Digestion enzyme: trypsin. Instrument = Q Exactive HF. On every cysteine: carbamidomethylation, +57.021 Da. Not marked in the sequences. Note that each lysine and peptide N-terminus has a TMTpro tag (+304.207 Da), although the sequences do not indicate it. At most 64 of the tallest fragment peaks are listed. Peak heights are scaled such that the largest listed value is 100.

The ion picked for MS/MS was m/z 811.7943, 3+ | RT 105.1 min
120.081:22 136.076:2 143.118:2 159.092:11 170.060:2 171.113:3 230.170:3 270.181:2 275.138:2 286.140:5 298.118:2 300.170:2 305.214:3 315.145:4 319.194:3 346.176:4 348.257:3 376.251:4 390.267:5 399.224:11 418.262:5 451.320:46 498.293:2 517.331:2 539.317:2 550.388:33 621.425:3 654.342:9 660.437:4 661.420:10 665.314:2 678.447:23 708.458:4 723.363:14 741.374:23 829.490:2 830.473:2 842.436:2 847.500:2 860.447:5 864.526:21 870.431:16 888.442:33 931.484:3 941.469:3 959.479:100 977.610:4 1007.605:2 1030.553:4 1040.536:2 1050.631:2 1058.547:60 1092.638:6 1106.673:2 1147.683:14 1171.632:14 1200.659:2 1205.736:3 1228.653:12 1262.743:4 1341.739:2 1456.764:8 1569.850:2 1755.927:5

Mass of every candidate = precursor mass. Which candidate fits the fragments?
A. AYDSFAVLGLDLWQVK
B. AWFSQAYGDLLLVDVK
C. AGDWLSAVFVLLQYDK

Answer A: AYDSFAVLGLDLWQVK. Per candidate, the matched b and y ions number 20 for A, 3 for B and 2 for C.

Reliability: firm, 99%
Fragment ions:
* 120.081 = immonium F
* 136.076 = immonium Y
* 143.118 = AV-CO internal
* 159.092 = immonium W
* 171.113 = AV internal
* 270.181 = VLG internal
* 286.140 = GLD internal
* 300.170 = LW internal
* 305.214 = whole tag
* 315.145 = WQ internal
* 348.257 = a1
* 376.251 = b1
* 399.224 = LGLD internal
* 451.320 = y1
* 539.317 = b2
* 550.388 = y2
* 654.342 = b3
* 660.437 = y3-H2O
* 661.420 = y3-NH3
* 678.447 = y3
* 723.363 = b4-H2O
* 741.374 = b4
* 847.500 = y4-NH3
* 860.447 = a5
* 864.526 = y4
* 870.431 = b5-H2O
* 888.442 = b5
* 931.484 = a6
* 941.469 = b6-H2O
* 959.479 = b6
* 977.610 = y5
* 1030.553 = a7
* 1040.536 = b7-H2O
* 1058.547 = b7
* 1092.638 = y6
* 1171.632 = b8
* 1200.659 = a9
* 1228.653 = b9
* 1262.743 = y8
* 1341.739 = b10
* 1456.764 = b11
* 1569.850 = b12
* 1755.927 = b13